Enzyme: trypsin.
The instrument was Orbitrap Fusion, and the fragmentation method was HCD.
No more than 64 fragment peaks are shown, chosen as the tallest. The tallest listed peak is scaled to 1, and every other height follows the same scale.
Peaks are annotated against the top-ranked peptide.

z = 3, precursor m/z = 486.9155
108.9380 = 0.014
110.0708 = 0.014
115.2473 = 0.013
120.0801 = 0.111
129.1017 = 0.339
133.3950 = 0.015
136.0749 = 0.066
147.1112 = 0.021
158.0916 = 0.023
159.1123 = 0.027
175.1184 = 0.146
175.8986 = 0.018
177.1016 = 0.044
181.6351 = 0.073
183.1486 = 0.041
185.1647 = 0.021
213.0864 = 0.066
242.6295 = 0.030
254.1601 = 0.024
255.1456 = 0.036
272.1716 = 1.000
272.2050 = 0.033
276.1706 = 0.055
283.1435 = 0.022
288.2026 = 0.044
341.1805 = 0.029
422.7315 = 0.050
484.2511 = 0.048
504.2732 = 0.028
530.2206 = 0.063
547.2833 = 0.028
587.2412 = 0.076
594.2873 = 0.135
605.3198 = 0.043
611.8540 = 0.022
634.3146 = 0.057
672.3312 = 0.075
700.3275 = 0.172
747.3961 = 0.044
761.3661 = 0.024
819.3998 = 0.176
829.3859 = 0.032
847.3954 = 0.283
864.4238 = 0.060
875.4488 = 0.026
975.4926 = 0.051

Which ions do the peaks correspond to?
- y1 +R, 175.12
- y2 +P, 272.17
- y4 +PD, 484.25
- y4^2, 242.63
- b4, 530.22
- b5 +G, 587.24
- b6 +L, 700.33
- b7 +F, 847.40
- b8 +K, 975.49
- b10^2 +PD, 594.29
- y1-NH3, 158.09
- y2-H2O, 254.16
- y2-NH3, 255.15
- b7-H2O, 829.39
- a6, 672.33
- a7, 819.40
- int. PD, 213.09
- int. FK, 276.17
- int. KPD, 341.18
- imm. F, 120.08

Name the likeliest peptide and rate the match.
EREDGLFKPDPR
Reliability: 0.99
Competing matches: nothing close

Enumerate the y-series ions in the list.
y1, y2 and y4.